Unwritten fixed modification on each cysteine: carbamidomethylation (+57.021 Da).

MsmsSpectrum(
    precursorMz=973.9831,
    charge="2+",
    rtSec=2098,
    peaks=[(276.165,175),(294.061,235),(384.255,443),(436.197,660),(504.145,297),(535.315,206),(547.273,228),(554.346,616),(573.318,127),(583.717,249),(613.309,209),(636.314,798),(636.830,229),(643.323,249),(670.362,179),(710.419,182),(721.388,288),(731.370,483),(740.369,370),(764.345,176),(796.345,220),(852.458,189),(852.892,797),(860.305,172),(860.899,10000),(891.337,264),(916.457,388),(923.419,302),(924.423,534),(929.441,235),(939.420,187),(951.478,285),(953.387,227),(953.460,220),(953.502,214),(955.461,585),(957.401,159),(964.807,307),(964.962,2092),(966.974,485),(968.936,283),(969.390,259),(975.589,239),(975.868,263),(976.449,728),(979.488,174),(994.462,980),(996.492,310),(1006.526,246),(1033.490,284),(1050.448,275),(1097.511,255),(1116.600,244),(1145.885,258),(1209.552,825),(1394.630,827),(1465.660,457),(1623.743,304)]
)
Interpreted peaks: 860.899 y_17²⁺; 994.462 y_9; 1394.630 y_13; 1209.552 y_11; 636.314 y_5; 976.449 y_9-H2O; 436.197 y_3; 1465.660 y_14; 1623.743 y_16; 923.419 y_8; 721.388 b_8-NH3; 1006.526 b_11-H2O; 953.502 b_10; 852.458 b_9; 276.165 y_2
Ranked matches:
- LLPSAANANTAGTESICTR	99%
Chemical formula: C79H135N25O30S
Calculated mass: 1945.9527 Da
Share of listed intensity explained: 54%
Bond coverage: 11 of 18
Precursor neutral mass: 1945.952 Da
Stretches of unproven order: S4-A5, N7-A8, G12-E14, S15-I16, T18-R19

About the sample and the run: Biological source: Arabidopsis thaliana. Sample conditions: extract: IgG bead affinity purification, in-gel tryptic digest. The peptides come from proteins digested with trypsin. The instrument was maXis.